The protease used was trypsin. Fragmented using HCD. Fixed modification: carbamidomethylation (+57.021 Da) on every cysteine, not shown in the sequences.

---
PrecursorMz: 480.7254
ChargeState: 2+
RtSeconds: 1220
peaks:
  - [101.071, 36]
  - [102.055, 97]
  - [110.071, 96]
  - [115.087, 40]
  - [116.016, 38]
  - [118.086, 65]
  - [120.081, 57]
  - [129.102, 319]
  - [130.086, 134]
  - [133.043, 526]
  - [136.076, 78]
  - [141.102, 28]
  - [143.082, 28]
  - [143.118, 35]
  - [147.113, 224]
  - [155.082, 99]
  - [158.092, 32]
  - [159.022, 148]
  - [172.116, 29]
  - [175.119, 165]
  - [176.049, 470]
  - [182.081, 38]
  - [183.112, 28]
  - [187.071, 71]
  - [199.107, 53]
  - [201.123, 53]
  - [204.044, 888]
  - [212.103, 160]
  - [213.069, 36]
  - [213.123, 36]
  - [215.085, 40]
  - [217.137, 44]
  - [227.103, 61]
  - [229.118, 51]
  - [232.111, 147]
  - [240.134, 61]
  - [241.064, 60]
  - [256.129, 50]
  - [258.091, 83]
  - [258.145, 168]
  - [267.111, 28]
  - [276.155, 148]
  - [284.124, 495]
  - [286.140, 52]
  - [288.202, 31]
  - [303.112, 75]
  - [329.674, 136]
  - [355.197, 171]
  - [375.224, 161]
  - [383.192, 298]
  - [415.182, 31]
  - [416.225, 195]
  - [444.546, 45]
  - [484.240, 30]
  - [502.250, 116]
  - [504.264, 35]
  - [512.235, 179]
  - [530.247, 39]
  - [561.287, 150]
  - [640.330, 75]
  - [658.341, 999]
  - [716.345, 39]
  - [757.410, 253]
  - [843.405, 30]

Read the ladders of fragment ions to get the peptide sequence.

The precursor at m/z 480.7254 with charge 2+ has a neutral mass of 959.436 Da.

We read the y series from the C-terminus, starting from water plus a proton (19.018):
y1 147.113: +128.095 = K
y2 276.155: +129.042 = E
y3 375.224: +99.069 = V
y4 504.264: +129.040 = E
y5 561.287: +57.023 = G
y6 658.341: +97.054 = P
y7 757.410: +99.069 = V
Between the last y ion and the whole peptide (MH+): 203.03 = C(+57.02) with the terminal +43.01

With a proton (1.007) as the starting point, the b ladder from the N-terminus reads:
b1 204.044: +203.037 = C(+57.02) with the terminal +43.01
b2 303.112: +99.068 = V

The peptide comes out as [Carbamyl]-CVPGEVEK, calculated mass 959.438 Da.

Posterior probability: 99%
Marked peaks: 102.055: imm. E; 129.102: y1-18; 130.086: y1-17; 133.043: imm. C(cam); 147.113: y1; 155.082: int. PG; 176.049: a1; 187.071: int. GE; 201.123: int. EV-28; 204.044: b1; 229.118: int. EV; 258.145: y2-18; 276.155: y2; 284.124: int. PGE; 286.140: int. GEV; 303.112: b2; 329.674: y6^2+; 375.224: y3; 383.192: int. VPGE; 415.182: int. GEVE; 504.264: y4; 512.235: int. PGEVE; 561.287: y5; 640.330: y6-18; 658.341: y6; 757.410: y7